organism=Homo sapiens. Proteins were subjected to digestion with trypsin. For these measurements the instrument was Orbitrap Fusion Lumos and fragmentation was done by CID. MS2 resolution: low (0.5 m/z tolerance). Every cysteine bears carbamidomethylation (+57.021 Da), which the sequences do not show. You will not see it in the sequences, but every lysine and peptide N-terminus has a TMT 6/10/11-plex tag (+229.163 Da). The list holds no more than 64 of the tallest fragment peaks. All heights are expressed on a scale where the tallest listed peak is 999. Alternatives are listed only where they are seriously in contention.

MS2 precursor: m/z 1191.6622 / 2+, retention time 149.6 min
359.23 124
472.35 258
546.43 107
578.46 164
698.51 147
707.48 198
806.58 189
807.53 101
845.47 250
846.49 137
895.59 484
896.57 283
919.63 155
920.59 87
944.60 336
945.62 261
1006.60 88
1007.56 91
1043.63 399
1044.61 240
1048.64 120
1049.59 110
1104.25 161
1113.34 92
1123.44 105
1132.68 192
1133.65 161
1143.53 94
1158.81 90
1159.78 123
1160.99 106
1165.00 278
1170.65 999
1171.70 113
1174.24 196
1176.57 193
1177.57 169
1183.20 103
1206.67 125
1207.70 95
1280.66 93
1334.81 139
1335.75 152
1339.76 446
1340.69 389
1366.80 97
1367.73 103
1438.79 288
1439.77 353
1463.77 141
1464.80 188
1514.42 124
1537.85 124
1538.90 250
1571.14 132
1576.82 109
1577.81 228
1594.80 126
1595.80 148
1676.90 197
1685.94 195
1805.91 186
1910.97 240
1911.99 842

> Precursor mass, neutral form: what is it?
A neutral mass of 2381.310 Da follows from (m/z − 1.00728) × 2.

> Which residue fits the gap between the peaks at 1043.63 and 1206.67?
The interval measures 163.04 and matches tyrosine (Y), residue mass 163.06.

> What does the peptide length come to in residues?
It contains 16 residues.

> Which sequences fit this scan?
ELPEFVVYQEIVETTK 0.99

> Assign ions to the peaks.
359.23 b1
472.35 b2
578.46 y3
698.51 b4
707.48 y4
806.58 y5
807.53 y5+i
845.47 b5
846.49 b5+i
919.63 y6
920.59 y6+i
944.60 b6
1043.63 b7
1044.61 b7+i
1048.64 y7
1176.57 y8
1177.57 y8+i
1206.67 b8
1207.70 b8+i
1334.81 b9
1339.76 y9
1340.69 y9+i
1438.79 y10
1463.77 b10
1537.85 y11
1576.82 b11
1910.97 y14

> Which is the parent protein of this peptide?
Probable ATP-dependent RNA helicase DHX37 (DHX37, Q8IY37), residues 975 to 990.